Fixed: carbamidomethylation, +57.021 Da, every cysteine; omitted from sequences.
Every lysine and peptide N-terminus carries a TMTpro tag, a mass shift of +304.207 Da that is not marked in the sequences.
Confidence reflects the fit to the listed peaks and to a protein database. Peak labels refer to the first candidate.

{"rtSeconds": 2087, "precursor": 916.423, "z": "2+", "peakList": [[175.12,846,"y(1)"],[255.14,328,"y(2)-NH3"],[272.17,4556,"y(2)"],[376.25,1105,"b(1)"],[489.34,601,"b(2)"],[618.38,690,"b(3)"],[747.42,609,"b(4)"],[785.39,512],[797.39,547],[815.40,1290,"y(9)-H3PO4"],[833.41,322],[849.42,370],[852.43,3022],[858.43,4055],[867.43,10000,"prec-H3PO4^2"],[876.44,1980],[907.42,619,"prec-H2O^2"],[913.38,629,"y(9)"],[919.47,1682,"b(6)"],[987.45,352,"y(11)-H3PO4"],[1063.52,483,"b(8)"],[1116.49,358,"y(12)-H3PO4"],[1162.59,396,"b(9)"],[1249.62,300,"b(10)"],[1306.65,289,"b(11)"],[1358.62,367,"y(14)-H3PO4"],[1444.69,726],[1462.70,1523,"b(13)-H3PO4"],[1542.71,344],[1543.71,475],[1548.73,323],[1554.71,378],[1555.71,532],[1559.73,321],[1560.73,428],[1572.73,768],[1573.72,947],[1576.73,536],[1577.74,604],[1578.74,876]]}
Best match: ALEEGDGSVSGSS[Phospho]PR (0.95)
Mods: phosphorylation on S13 | Formula: C65[13C]7H120N19[15N]2O32P | Theoretical neutral mass: 1830.8321 Da | Intensity explained: 60% | Bonds covered: 11 of 14 | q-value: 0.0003 | Source protein: Formin-binding protein 4 (FNBP4, Q8N3X1) | Location: 420-434 | Taxon: Homo sapiens | Order taken from the database: G5-D6, G7-S8, S12-S13

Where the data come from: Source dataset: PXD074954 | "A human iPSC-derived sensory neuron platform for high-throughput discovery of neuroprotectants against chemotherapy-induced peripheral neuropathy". In terms of species, the sample is from Homo sapiens. Sample details: run type: fraction series; extract: Fe-NTA phosphopeptide enrichment; fraction: 7. Peptides were produced with trypsin as the protease. Fragmentation: HCD; instrument: Orbitrap Ascend.